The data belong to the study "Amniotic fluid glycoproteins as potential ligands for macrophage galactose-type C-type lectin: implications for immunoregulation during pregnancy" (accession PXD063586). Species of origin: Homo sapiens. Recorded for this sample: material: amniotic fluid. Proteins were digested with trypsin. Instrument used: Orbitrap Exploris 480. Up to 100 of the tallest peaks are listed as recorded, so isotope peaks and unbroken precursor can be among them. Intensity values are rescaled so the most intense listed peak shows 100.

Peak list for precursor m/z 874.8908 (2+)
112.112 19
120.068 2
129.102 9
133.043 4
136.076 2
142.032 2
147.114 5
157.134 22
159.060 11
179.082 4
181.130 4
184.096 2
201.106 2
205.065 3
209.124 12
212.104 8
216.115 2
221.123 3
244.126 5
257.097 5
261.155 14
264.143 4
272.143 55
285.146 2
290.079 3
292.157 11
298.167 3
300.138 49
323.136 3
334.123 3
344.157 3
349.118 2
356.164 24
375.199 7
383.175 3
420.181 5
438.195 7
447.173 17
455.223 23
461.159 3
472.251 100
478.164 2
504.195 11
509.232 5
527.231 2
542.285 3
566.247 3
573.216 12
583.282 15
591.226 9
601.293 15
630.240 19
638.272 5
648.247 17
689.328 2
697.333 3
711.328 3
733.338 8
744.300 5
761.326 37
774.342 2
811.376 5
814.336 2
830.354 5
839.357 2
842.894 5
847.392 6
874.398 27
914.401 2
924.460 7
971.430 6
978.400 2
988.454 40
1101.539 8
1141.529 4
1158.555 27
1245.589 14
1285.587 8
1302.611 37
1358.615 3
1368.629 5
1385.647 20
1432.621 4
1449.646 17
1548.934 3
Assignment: [Delta:H(2)C(2)]-LC[Carbamidomethyl]M[Oxidation]GSGLNLC[Carbamidomethyl]EPNNK
Match probability: 0.90
Lower-ranked matches: none
Modifications: an acetaldehyde adduct on the N-terminus, carbamidomethylation on C2, oxidation on M3 and carbamidomethylation on C10 | Error: -1.2 ppm | Intensity explained: 75% | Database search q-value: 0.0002 | From protein: Serotransferrin (TF, P02787) | Residues: 516-530 | Organism: Homo sapiens
Peak identities: {"112.112": "a1", "129.102": "y1-H2O", "133.043": "immonium C(cam)", "147.114": "y1", "205.065": "int. M[Oxidation]G", "212.104": "int. PN", "244.126": "y2-NH3", "261.155": "y2", "272.143": "a2", "290.079": "int. C[Carbamidomethyl]E", "300.138": "b2", "349.118": "int. M[Oxidation]GSG", "375.199": "y3", "383.175": "b3-CH4SO", "447.173": "b3", "455.223": "y4-NH3", "472.251": "y4", "504.195": "b4", "527.231": "b5-CH4SO", "573.216": "b5-H2O", "583.282": "y5-H2O", "591.226": "b5", "601.293": "y5", "630.240": "b6-H2O", "648.247": "b6", "697.333": "b7-CH4SO", "733.338": "a7", "744.300": "y6-NH3", "761.326": "b7", "811.376": "b8-CH4SO", "842.894": "prec-CH4SO^2+", "924.460": "b9-CH4SO", "971.430": "b9-NH3", "988.454": "b9", "1101.539": "y9", "1141.529": "y10-NH3", "1158.555": "y10", "1245.589": "y11", "1285.587": "y12-NH3", "1302.611": "y12", "1385.647": "y13-CH4SO", "1432.621": "y13-NH3", "1449.646": "y13"}